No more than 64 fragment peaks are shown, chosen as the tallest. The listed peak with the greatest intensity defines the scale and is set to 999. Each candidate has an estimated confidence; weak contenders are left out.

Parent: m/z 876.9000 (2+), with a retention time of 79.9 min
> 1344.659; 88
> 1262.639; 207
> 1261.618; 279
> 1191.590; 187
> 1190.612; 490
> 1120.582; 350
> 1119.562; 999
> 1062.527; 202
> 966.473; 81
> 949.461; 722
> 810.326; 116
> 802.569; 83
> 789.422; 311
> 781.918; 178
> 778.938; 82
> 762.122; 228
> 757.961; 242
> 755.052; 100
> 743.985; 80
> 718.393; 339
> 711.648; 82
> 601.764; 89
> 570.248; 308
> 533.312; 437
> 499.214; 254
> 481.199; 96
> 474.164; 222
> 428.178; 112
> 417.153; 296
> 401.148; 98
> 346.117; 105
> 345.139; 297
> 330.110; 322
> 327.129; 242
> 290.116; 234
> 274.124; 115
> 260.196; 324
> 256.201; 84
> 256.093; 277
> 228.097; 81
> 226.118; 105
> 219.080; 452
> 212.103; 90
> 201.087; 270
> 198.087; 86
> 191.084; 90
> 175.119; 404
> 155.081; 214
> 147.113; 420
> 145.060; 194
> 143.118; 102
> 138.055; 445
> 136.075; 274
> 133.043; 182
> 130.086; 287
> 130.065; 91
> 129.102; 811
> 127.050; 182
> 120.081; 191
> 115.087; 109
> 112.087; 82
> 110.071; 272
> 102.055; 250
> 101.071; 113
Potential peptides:
#1 GSEAM[+15.9949]AAGLC[+57.0215]AGQC[+57.0215]ILK (fairly high)
Error: -8.6 ppm
Matched intensity: 64%
Backbone bonds with an ion: 12 of 16
Protein's organism: Homo sapiens
Order taken from the database: G1-S2, E3-A4, G12-Q13, C14-I15
Marked peaks: 147.113: y1; 260.196: y2; 533.312: y4; 718.393: y6; 789.422: y7; 949.461: y8; 1062.527: y9; 1119.562: y10; 1190.612: y11; 1261.618: y12; 145.060: b2; 345.139: b4; 129.102: y1-H2O; 130.086: y1-NH3; 127.050: b2-H2O; 256.093: b3-H2O; 327.129: b4-H2O; 428.178: b5-CH4SO; 474.164: b5-H2O; 499.214: b6-CH4SO; 570.248: b7-CH4SO; 191.084: internal AM[+15.9949]-CO; 201.087: internal EA; 219.080: internal AM[+15.9949]; 290.116: internal AM[+15.9949]A; 346.117: internal GQC[+57.0215]; 417.153: internal C[+57.0215]AGQ; 101.071: immonium Q; 102.055: immonium E; 133.043: immonium C(cam)

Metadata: The analysed material came from Homo sapiens. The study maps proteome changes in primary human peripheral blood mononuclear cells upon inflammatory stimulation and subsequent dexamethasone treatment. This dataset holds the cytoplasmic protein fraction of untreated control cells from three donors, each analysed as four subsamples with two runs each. PBMCs cultured untreated; cytoplasmic protein fraction isolated, digested and analysed by LC-MS/MS on a Q Exactive high-resolution mass spectrometer. Sample conditions: material: peripheral blood mononuclear cells; treatment: untreated control; extract: cytoplasmic proteins; method: LC-MS/MS, Q Exactive. The protease here was trypsin. Ions fragmented via HCD.